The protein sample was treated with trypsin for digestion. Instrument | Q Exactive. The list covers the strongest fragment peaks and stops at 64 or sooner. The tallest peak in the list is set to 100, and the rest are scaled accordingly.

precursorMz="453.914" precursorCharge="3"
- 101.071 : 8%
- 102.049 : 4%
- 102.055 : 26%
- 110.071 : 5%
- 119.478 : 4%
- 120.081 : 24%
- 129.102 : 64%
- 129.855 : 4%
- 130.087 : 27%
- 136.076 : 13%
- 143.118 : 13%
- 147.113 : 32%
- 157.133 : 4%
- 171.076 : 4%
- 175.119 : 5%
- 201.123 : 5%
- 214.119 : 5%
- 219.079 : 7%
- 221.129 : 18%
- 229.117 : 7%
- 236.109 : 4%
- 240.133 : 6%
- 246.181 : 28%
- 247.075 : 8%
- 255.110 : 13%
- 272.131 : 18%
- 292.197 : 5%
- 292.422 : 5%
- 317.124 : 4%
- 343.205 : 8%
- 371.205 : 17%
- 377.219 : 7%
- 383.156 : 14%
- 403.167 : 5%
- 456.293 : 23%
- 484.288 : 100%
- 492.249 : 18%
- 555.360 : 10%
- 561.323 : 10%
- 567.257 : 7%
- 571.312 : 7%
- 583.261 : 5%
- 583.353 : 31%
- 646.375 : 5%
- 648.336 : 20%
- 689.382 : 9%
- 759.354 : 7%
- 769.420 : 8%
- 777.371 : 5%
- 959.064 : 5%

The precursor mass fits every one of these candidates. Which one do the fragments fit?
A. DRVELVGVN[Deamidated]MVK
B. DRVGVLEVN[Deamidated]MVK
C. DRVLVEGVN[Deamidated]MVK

C: DRVLVEGVN[Deamidated]MVK. Matches (b and y ions) = 8 for A, 7 for B and 11 for C.

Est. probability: 99%
Annotated peaks:
- 102.055: immonium E
- 129.102: y1-18
- 130.087: y1-17
- 147.113: y1
- 201.123: internal VE-28
- 219.079: internal N[Deamidated]M-28
- 229.117: internal VE
- 246.181: y2
- 247.075: internal N[Deamidated]M
- 255.110: b2-17
- 272.131: b2
- 343.205: a3
- 371.205: b3
- 377.219: y3
- 403.167: internal GVN[Deamidated]M
- 456.293: a4
- 484.288: b4
- 492.249: y4
- 555.360: a5
- 583.353: b5
- 648.336: y6
- 769.420: b7
- 777.371: y7